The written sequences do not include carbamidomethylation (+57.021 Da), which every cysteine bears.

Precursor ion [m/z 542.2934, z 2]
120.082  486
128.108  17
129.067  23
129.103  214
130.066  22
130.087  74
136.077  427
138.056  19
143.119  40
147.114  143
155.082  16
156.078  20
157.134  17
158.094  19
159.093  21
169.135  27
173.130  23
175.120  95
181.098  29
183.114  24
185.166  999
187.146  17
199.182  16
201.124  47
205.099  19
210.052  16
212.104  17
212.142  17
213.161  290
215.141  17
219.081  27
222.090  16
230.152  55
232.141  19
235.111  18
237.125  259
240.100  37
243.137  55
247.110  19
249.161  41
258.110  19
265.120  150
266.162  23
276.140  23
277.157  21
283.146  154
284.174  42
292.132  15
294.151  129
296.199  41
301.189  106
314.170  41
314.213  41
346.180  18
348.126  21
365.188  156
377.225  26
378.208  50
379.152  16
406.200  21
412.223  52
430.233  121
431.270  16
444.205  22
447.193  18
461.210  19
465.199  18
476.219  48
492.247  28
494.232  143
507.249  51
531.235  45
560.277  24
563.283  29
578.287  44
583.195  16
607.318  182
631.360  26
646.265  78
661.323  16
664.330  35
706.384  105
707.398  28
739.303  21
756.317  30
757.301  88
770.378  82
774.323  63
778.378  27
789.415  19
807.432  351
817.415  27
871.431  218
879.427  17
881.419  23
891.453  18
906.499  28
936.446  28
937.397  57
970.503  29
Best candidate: LVTYIEAM(ox)K
Certainty: 0.99
Modifications: oxidation on M8
Molecular formula: C49H82N10O15S
Theoretical neutral mass: 1082.5682 Da
Bond coverage: 8 of 8
Source protein: Glutathione S-transferase omega 1 (692819, Q2F689)
Species: Bombyx mori
Peak labels: y1 +K at 147.114, y2 +M(ox) at 294.151, y3 +A at 365.188, y4 +E at 494.232, y5 +I at 607.318, y6 +Y at 770.378, y7 +T at 871.431, y8 +V at 970.503, b2 +LV at 213.161, b3 +T at 314.213, y1-18 at 129.103, y1-17 at 130.087, y2-64 at 230.152, y2-18 at 276.140, y3-64 at 301.189, y4-64 at 430.233, y4-18 at 476.219, y6-64 at 706.384, y7-64 at 807.432, y8-64 at 906.499, b3-18 at 296.199, a2 at 185.166, int(VT-28) at 173.130, int(VT-18) at 183.114, int(VT) at 201.124, int(IE-28) at 215.141, int(AM(ox)) at 219.081, int(TY-28) at 237.125, int(IE) at 243.137, int(TY-18) at 247.110, int(YI-28) at 249.161, int(TY) at 265.120, int(YI) at 277.157, int(EAM(ox)) at 348.126, int(TYI) at 378.208, int(YIE) at 406.200, int(IEAM(ox)) at 461.210, int(TYIE) at 507.249, imm(Y) at 136.077

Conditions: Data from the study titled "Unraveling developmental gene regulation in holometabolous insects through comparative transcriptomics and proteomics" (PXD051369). The biological material was derived from Bombyx mori. The sample: material: whole animal; time: egg, freshly laid (white); stage: egg. The protein sample was treated with trypsin for digestion. Run on Orbitrap Exploris 480, fragmented with HCD.